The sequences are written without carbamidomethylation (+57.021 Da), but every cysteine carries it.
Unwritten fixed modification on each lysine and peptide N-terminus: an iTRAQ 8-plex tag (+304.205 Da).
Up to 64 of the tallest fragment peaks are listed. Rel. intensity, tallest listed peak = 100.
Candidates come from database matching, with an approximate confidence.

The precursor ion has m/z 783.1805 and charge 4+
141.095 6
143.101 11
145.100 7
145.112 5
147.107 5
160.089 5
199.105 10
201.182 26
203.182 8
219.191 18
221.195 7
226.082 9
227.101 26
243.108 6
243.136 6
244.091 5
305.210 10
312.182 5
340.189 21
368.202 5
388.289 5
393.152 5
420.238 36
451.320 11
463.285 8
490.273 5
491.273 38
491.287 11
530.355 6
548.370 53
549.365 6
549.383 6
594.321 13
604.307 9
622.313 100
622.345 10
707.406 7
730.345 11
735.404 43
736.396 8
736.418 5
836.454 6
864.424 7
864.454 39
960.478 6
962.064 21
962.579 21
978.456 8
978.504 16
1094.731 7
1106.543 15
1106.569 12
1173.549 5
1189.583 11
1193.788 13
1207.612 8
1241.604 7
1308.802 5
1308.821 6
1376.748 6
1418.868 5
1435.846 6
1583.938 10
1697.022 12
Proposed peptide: DAMLENQTPELFQDVNKPK (confidence 0.99)
PTMs: only the fixed ones
Elemental formula: C117[13C]21H225N34[15N]3O42S
Error: -0.5 ppm
Explained intensity: 69%
Bonds covered: 15 of 18
Measured neutral mass: 3128.693 Da
Order not fixed by the main ion series: P9-E10, F12-Q13, N16-K17
Fragment ions: 622.313 -> b3, 548.370 -> y2, 735.404 -> b4, 864.454 -> b5, 491.273 -> b2, 420.238 -> b1, 227.101 -> int(PE), 340.189 -> int(PEL), 962.064 -> y11 2+, 978.504 -> b6, 1106.543 -> b7, 1193.788 -> y5, 594.321 -> a3, 1697.022 -> y9, 1189.583 -> b8-H2O, 730.345 -> int(PELFQD), 451.320 -> y1, 1583.938 -> y8, 305.210 -> intact tag, 226.082 -> int(EN-H2O), 604.307 -> b3-H2O, 1207.612 -> b8, 463.285 -> a2, 1094.731 -> y4, 707.406 -> a4, 960.478 -> b6-H2O, 243.108 -> int(NQ), 836.454 -> a5, 243.136 -> int(LE), 1418.868 -> y7-H2O, 1308.802 -> y6, 244.091 -> int(EN)

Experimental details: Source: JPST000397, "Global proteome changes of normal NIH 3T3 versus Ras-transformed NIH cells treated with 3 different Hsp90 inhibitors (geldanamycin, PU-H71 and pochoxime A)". In terms of species, the sample is from Mus musculus. The sample: material: cultured fibroblast cells; time: 24 h treatment; medium: DMEM with 10% fetal bovine serum; mixed in run: normal NIH-3T3 and Ras-transformed NIH-3T3 cells treated with vehicle (DMSO), geldanamycin, PU-H71 or pochoxime A. enzyme=trypsin. Analysis was carried out on TripleTOF 5600.